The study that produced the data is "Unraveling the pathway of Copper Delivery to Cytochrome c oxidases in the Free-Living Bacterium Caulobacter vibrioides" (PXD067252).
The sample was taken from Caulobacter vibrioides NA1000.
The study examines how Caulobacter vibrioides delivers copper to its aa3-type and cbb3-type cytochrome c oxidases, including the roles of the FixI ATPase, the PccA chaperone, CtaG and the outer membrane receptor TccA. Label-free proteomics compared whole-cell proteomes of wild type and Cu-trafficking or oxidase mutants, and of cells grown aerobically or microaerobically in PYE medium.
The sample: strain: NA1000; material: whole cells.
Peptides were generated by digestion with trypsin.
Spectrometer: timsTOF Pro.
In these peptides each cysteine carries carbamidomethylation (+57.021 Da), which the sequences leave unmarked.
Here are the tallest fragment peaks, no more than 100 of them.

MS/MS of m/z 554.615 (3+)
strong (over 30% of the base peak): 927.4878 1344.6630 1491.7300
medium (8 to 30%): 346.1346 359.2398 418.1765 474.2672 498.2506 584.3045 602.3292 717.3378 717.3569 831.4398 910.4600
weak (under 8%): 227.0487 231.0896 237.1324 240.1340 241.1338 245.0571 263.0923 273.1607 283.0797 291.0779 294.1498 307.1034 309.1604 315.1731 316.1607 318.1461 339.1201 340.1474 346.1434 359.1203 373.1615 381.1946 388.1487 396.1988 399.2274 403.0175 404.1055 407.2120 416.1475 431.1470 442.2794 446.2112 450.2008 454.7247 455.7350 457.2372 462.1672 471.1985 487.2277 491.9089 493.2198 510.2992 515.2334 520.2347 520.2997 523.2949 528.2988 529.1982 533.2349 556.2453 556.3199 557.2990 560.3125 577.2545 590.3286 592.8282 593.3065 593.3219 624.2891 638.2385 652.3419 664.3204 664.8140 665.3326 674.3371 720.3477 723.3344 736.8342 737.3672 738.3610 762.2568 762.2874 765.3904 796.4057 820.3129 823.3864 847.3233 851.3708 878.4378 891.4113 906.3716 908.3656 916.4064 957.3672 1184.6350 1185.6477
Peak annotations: y3+ 359.2398; y4+ 474.2672; y5+ 602.3292; y6+ 717.3569; y8+ 927.4878; y9++ 528.2988; y10+ 1184.6350; y10++ 592.8282; y11+ 1344.6630; y12+ 1491.7300; y4-NH3+ 457.2372; y7-NH3++ 407.2120; y8-NH3+ 910.4600; y8-NH3++ 455.7350; y11-NH3++ 664.3204; y12-H2O++ 737.3672; b6-H2O+ 717.3378; DQD internal 359.1203; CEK internal 418.1765; CEKP internal 515.2334; y10+ iso1 1185.6477
Call: AVFCEKPIDQDLAR [99%]
Modified residues: only the fixed ones | Molecular formula: C72H116N20O23S | Calculated mass: 1660.8243 Da | Matched intensity: 51% | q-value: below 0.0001 | Protein: Myo-inositol 2-dehydrogenase IdhA (idhA, A0A0H3C7V9) | Protein's organism: Caulobacter vibrioides | Observed mass: 1660.823 Da